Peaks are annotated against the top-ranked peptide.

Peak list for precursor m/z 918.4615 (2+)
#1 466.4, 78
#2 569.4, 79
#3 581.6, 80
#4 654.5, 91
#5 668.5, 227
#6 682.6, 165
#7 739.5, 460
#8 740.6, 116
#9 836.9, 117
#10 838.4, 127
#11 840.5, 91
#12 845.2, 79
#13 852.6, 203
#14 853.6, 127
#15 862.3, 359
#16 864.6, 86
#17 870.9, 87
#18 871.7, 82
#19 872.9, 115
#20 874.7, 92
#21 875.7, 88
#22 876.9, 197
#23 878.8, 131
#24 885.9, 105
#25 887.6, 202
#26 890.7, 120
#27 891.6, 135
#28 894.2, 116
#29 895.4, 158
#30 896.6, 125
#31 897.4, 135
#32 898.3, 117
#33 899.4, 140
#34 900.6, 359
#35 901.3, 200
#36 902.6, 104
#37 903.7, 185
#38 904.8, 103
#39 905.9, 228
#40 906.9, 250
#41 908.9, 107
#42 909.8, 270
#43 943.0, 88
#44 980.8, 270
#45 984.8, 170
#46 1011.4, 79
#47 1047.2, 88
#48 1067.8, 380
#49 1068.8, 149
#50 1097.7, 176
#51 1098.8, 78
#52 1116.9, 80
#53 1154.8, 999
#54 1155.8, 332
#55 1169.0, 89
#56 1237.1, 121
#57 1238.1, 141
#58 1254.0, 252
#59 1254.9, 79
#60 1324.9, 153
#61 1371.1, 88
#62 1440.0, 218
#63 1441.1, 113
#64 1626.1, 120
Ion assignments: 466.4: y3 +YQR, 581.6: y4 +D, 668.5: y5 +S, 739.5: y6 +A, 852.6: y7 +I, 980.8: y9 +GA, 1067.8: y10 +S, 1154.8: y11 +S, 1254.0: y12 +V, 1324.9: y13 +A, 1440.0: y14 +D, 1626.1: y16 +SV, 862.3: y17 2+ +P, 682.6: b7, 984.8: b11, 1097.7: b12 +I, 1169.0: b13 +A, 909.8: p-H2O 2+, 740.6: y6 13C, 853.6: y7 13C, 1068.8: y10 13C, 1098.8: b12 13C, 1155.8: y11 13C, 1254.9: y12 13C, 1441.1: y14 13C
Proposed sequence: IPSVDAVSSGAIASDYQR
Probability: 99%
Formula: C78H126N22O29
Theoretical neutral mass: 1834.9061 Da
Precursor error: +1.3 ppm
Share of listed intensity explained: 53%
Cleavages seen: 13 of 17
Measured neutral mass: 1834.908 Da

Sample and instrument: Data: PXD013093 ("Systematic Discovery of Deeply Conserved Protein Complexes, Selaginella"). The sample derives from Selaginella moellendorffii. Conditions of this sample: run type: fraction series; material: green tissue; extract: native protein extract, size exclusion chromatography; fraction: SEC fraction 20. The digestion used trypsin. Instrument for these spectra: Orbitrap Fusion Lumos. The fragment scans are low resolution (about ±0.5 m/z).